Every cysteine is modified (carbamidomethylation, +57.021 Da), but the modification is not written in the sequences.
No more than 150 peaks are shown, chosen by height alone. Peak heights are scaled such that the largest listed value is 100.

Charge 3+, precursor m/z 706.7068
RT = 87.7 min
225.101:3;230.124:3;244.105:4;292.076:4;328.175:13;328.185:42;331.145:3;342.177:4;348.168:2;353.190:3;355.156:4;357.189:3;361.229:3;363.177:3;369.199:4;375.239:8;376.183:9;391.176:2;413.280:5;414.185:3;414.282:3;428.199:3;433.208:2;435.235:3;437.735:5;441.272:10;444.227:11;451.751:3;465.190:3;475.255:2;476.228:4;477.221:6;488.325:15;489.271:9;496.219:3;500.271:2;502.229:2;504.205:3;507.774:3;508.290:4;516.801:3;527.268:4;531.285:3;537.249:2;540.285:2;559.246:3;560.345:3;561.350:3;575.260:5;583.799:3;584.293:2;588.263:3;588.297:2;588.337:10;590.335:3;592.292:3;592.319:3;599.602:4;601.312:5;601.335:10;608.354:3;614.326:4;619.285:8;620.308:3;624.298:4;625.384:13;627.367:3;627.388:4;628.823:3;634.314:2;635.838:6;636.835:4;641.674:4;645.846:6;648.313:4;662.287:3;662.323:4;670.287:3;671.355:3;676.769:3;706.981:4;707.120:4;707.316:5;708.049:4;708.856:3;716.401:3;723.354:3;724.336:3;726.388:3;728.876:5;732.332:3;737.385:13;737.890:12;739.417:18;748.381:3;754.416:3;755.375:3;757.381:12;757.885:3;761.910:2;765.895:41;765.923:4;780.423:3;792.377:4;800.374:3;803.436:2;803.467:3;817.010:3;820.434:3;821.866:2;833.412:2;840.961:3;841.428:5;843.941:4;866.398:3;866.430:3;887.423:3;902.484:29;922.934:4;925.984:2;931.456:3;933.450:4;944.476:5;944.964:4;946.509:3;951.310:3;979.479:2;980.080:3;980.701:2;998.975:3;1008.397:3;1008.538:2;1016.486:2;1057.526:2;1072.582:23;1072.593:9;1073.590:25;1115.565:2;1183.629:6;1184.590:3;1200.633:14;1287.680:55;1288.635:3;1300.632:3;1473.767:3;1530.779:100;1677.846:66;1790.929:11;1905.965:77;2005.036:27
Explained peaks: 375.239 y3 +TVR | 488.325 y4 +I | 625.384 y5 +H | 739.417 y6 +N | 902.484 y7 +Y | 451.751 y7^2 | 508.290 y8^2 +I | 1072.593 y9 +G | 1200.633 y10 +Q | 1287.680 y11 +S | 1473.767 y12 +W | 737.385 y12^2 | 1530.779 y13 +G | 765.895 y13^2 | 1677.846 y14 +F | 1790.929 y15 +L | 1905.965 y16 +D | 2005.036 y17 +V | 328.185 b3 +LVD | 441.272 b4 +L | 588.337 b5 +F | 608.354 y5-NH3 | 1183.629 y10-NH3 | 592.319 y10-NH3^2 | 635.838 y11-NH3^2 | 728.876 y12-NH3^2 | 757.381 y13-NH3^2 | 944.476 y16-H2O^2 | 944.964 y16-NH3^2 | 413.280 a4 | 560.345 a5 | 391.176 int(FGW) | 433.208 int(DLFG) | 475.255 int(VDLF) | 737.890 y12^2 isotope | 757.885 y13-NH3^2 isotope
Proposed peptide: LVDLFGWSQGIYNHITVR (99%)
Modified residues: none; Chemical formula: C99H148N26O26; Precursor error: -3.4 ppm; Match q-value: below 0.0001

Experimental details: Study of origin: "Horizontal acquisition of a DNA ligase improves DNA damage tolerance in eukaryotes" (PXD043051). Organism of origin: Adineta vaga. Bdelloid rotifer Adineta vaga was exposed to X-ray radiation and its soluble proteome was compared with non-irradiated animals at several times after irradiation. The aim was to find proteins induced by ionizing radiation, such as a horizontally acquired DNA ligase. Experimental condition: material: whole animal soluble protein extract. Digestion was done with trypsin. Recorded on timsTOF Pro.